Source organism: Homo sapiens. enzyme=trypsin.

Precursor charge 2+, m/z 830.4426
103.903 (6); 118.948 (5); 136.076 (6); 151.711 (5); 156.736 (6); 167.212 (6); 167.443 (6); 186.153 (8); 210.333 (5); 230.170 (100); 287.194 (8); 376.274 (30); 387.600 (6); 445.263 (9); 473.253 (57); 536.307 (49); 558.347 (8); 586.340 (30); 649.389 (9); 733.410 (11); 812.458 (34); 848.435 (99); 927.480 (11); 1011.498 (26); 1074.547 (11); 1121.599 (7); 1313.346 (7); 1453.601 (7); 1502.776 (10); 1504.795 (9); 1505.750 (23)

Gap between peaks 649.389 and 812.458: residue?
Subtraction gives 163.069, which matches the residue mass of tyrosine (Y) (163.063).

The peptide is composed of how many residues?
A total of 10 residues.

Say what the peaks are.
m/z 136.076: imm. Y
m/z 230.170: intact tag
m/z 287.194: b1
m/z 376.274: y1
m/z 445.263: a3
m/z 473.253: b3
m/z 536.307: y2
m/z 558.347: a4
m/z 586.340: b4
m/z 649.389: y3
m/z 733.410: b5
m/z 812.458: y4
m/z 848.435: b6
m/z 927.480: y5
m/z 1011.498: b7
m/z 1074.547: y6

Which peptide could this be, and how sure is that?
[TMT6plex]-GGELFDYIC[Carbamidomethyl]K[TMT6plex] 99%

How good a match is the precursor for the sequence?
From the calculated m/z, 830.4445, an error of -2.2 ppm follows.